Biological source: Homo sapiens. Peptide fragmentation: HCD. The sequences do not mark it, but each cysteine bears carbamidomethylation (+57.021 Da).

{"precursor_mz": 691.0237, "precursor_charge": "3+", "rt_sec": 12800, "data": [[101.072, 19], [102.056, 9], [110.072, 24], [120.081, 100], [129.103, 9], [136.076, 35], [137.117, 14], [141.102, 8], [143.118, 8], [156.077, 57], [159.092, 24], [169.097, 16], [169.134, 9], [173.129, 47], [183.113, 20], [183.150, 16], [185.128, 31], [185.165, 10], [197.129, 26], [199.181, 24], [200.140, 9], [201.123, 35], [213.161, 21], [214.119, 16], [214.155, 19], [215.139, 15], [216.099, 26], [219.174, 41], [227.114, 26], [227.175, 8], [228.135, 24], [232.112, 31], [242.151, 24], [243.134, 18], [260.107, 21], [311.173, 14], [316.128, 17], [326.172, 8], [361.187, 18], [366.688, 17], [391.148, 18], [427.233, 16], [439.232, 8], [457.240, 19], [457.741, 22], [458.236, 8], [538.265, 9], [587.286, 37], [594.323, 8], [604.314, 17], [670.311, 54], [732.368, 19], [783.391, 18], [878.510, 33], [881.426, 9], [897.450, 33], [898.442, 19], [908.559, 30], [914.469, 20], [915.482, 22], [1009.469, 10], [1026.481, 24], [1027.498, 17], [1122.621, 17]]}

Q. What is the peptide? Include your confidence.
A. QITNFQLSIENLDQSLAH
Match probability: 99%
Competing matches: nothing close

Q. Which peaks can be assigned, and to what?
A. 101.072 = a1, 102.056 = imm E, 110.072 = imm H, 120.081 = imm F, 156.077 = y1, 173.129 = int. LS-CO, 183.113 = int. LS-H2O, 185.128 = int. LA, 197.129 = int. IT-H2O, 200.140 = int. NL-CO, 201.123 = int. LS, 214.119 = y4^2, 214.155 = a2, 215.139 = int. IT, 216.099 = int. TN, 227.114 = y2, 228.135 = int. NL, 242.151 = b2, 243.134 = int. IE, 326.172 = b3-NH3, 427.233 = y4, 439.232 = b4-H2O, 457.240 = b4, 538.265 = y5-NH3, 587.286 = b5-NH3, 604.314 = b5, 670.311 = y6, 732.368 = b6, 783.391 = y7, 897.450 = y8, 914.469 = b8-H2O, 1009.469 = y9-NH3, 1026.481 = y9

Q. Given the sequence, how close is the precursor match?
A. Expected m/z 691.0200; deviation +5.3 ppm.

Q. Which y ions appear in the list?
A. y1, y2, y4, y6, y7, y8 and y9.

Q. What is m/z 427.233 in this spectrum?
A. Peak m/z 427.233 -> y4: the last 4 residues (SLAH), charge 1+.